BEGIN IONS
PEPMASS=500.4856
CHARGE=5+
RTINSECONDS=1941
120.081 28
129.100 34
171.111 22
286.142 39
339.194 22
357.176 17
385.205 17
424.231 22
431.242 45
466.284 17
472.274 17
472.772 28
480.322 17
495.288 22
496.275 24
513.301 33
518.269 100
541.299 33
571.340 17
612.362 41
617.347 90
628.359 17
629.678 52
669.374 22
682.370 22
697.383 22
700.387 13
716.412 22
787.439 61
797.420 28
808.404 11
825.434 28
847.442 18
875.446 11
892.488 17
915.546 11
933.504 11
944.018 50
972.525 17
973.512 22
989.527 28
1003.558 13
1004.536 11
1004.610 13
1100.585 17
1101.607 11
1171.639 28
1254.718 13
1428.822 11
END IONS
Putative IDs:
#1 VKPTSVPAFRPGAQFKAVVSGAQR	0.90
Mods: none
Molecular formula: C113H184N34O30
Intensity explained: 51%
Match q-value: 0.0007
From protein: DNA-binding protein HupB (hupB, P9WMK7)
Residues: 73-96
Species: Mycobacterium tuberculosis
Annotation: 431.242 [y4], 518.269 [y5], 617.347 [y6], 716.412 [y7], 787.439 [y8], 915.546 [y9], 944.018 [y18++], 629.678 [y18+++], 513.301 [b5], 612.362 [b6], 495.288 [b5-H2O], 496.275 [b5-NH3], 171.111 [internal AV], 286.142 [internal PTS], 385.205 [internal PTSV], 120.081 [Imm-F]

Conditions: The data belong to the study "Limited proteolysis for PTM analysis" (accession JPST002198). Proteins were digested with trypsin. Spectra from TripleTOF 5600.